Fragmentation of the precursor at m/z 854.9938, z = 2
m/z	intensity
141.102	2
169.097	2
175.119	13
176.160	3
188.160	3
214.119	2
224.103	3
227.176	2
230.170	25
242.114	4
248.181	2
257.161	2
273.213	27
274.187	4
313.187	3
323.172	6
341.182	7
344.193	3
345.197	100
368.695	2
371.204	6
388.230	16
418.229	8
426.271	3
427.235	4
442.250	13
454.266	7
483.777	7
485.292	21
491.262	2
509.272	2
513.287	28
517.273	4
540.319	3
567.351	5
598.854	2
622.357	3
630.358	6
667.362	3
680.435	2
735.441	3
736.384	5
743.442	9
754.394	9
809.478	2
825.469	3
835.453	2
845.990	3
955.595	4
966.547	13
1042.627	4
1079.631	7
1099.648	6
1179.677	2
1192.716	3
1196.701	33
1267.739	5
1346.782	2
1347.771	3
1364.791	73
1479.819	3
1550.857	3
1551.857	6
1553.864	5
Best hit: [TMT6plex]-DPAPGSVILLENVR, 99%
Mods: a TMT 6/10/11-plex tag on the N-terminus | Formula: C73[13C]4H130N19[15N]O23 | Theoretical neutral mass: 1707.9722 Da | Precursor mass error: +0.5 ppm | Share of listed intensity explained: 83% | Bonds covered: 12 of 13 | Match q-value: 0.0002 | Measured neutral mass: 1707.973 Da
Fragment annotation:
141.102	2	int(PA-CO)
169.097	2	int(PA)
175.119	13	y1
176.160	3	?
188.160	3	?
214.119	2	int(NV)
224.103	3	int(PGS-H2O)
227.176	2	int(IL)
230.170	25	intact tag
242.114	4	int(PGS)
248.181	2	?
257.161	2	y2-NH3
273.213	27	?
274.187	4	y2
313.187	3	?
323.172	6	int(PAPG)
341.182	7	int(PGSV)
344.193	3	?
345.197	100	b1
368.695	2	?
371.204	6	y3-NH3
388.230	16	y3
418.229	8	?
426.271	3	?
427.235	4	?
442.250	13	b2
454.266	7	int(PGSVI)
483.777	7	?
485.292	21	a3
491.262	2	?
509.272	2	int(PAPGSV)
513.287	28	b3
517.273	4	y4
540.319	3	?
567.351	5	int(PGSVIL)
598.854	2	y11^2
622.357	3	?
630.358	6	y5
667.362	3	b5
680.435	2	?
735.441	3	?
736.384	5	b6-H2O
743.442	9	y6
754.394	9	b6
809.478	2	?
825.469	3	?
835.453	2	b7-H2O
845.990	3	prec-H2O^2
955.595	4	y8
966.547	13	b8
1042.627	4	y9
1079.631	7	b9
1099.648	6	y10
1179.677	2	y11-NH3
1192.716	3	b10
1196.701	33	y11
1267.739	5	y12
1346.782	2	y13-H2O
1347.771	3	y13-NH3
1364.791	73	y13
1479.819	3	?
1550.857	3	?
1551.857	6	?
1553.864	5	?

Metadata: Source species: Drosophila melanogaster. The study asks how the skeletal muscle proteome of Drosophila changes with age, as part of work on the ubiquitin-conjugating enzyme UBE2D/eff in proteostasis. Thoraces from young (1-week) and old (8-week) male w1118 flies (5 biological replicates each) were TMT-labelled, pooled and fractionated, so every run holds all samples. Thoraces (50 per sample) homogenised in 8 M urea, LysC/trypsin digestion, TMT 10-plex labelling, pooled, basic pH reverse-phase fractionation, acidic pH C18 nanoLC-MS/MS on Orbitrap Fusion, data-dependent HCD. Enzymatic digestion was performed using trypsin. The instrument was Orbitrap Fusion, and the fragmentation method was HCD.